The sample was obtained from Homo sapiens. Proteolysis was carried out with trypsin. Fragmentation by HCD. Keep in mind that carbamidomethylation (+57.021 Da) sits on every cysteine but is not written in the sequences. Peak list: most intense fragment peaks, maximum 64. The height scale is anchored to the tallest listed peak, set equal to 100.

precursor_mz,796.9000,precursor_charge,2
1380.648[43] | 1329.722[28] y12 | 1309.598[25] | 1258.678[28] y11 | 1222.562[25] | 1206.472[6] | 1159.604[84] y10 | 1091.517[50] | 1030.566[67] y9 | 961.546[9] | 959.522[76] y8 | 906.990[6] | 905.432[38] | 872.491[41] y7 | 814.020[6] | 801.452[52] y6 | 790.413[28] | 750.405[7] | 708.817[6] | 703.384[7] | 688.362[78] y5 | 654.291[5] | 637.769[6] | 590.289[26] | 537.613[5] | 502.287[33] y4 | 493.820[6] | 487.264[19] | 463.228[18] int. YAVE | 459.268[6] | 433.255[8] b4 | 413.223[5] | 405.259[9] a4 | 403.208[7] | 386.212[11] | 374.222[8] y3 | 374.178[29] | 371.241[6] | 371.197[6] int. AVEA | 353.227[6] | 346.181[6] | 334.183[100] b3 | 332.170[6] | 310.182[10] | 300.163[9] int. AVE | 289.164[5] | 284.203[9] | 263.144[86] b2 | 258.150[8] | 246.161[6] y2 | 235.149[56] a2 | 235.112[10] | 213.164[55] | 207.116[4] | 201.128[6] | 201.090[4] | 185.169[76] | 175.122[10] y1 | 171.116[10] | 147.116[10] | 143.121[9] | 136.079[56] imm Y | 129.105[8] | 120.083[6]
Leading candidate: VYAVEASAIWQQAR as its M+1 isotope
Confidence: very likely, 90%
Runners-up: none
Mods: none
Calculated mass: 1590.8154 Da
Share of listed intensity explained: 57%
Species: Homo sapiens
Measured neutral mass: 1591.785 Da (M+1 peak)
Order not shown by the fragments: V1-Y2